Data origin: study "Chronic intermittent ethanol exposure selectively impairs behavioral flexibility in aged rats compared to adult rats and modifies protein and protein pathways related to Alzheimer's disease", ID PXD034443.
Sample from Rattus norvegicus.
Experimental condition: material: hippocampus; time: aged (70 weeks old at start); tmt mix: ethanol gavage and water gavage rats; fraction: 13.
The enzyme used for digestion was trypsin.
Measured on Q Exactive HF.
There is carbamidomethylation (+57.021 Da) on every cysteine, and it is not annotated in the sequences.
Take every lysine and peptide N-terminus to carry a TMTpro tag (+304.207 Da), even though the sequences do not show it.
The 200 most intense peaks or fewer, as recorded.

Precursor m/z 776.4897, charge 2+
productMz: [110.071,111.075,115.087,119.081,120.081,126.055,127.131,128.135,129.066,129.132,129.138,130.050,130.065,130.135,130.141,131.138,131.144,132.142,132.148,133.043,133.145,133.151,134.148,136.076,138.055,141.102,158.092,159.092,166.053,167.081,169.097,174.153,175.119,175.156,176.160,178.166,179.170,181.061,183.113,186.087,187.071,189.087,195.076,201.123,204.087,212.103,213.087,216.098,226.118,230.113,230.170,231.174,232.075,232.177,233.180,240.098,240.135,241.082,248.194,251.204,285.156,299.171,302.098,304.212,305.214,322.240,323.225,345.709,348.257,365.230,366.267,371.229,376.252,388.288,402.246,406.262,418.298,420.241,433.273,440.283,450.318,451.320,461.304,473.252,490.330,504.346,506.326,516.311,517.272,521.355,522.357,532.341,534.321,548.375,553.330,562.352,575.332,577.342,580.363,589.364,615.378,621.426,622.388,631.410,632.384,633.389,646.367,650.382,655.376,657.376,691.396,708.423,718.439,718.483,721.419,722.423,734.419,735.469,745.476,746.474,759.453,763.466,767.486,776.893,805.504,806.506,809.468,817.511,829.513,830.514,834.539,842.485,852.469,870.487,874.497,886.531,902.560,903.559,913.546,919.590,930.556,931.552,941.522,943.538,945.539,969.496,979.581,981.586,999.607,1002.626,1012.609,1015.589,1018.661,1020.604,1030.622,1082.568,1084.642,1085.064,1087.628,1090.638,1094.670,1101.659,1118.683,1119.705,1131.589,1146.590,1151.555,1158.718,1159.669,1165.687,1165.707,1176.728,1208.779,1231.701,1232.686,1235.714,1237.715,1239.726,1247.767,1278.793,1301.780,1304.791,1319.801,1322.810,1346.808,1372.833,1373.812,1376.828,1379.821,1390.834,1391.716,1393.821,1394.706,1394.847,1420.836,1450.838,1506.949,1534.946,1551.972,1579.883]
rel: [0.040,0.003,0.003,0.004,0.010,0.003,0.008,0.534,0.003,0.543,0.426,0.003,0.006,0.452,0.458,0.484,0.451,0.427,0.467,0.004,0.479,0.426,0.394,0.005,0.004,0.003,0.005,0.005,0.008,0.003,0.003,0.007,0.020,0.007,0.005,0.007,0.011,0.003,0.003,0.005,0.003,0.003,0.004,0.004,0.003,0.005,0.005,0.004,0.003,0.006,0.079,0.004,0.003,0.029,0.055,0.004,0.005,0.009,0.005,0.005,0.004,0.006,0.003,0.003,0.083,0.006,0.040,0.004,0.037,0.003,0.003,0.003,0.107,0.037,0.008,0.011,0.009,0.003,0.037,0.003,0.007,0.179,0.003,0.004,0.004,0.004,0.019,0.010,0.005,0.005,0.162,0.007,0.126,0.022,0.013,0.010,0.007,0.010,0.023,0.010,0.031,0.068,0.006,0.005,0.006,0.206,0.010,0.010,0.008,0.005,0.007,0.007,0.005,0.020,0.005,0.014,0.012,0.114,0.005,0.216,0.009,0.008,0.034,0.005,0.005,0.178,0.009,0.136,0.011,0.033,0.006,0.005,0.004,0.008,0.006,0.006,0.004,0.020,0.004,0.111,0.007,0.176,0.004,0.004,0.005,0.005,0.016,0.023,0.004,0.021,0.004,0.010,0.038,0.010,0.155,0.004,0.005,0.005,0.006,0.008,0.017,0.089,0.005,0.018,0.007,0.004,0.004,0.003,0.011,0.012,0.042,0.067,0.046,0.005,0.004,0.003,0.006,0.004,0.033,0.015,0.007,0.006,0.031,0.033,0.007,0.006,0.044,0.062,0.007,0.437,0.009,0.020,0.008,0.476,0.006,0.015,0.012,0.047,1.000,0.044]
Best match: AGTVIANVAK (99%)
Modified residues: only the fixed ones
Precursor error: +0.5 ppm
Matched intensity: 78%
Source protein: Protocadherin-19 (Pcdh19, A0A0G2K8I5)
Position in protein: 35-44
Species: Rattus norvegicus
Stretches of unproven order: none
Labelled peaks: tag reporter 127.131, tag reporter 128.135, tag reporter 129.132, tag reporter 129.138, tag reporter 130.135, tag reporter 130.141, tag reporter 131.138, tag reporter 131.144, tag reporter 132.142, tag reporter 132.148, tag reporter 133.145, tag reporter 133.151, tag reporter 134.148, int AN-CO 158.092, int TV-H2O 183.113, int AN 186.087, int TV 201.123, int ANV 285.156, int IAN 299.171, cleaved tag 305.214, a1 348.257, int GTVI 371.229, b1 376.252, b2 433.273, y1 451.320, y2-H2O 504.346, a3 506.326, b3-H2O 516.311, y2 522.357, b3 534.321, b4-H2O 615.378, y3 621.426, b4 633.389, y4-NH3 718.439, a5 718.483, y4 735.469, b5 746.474, p-H2O^2 767.486, y5 806.506, b6 817.511, y6-NH3 902.560, a7 903.559, b7-H2O 913.546, y6 919.590, b7 931.552, a8 1002.626, b8-H2O 1012.609, y7 1018.661, b8 1030.622, b9-NH3 1084.642, b9 1101.659, y8 1119.705, y9-H2O 1158.718, y9 1176.728, p 1551.972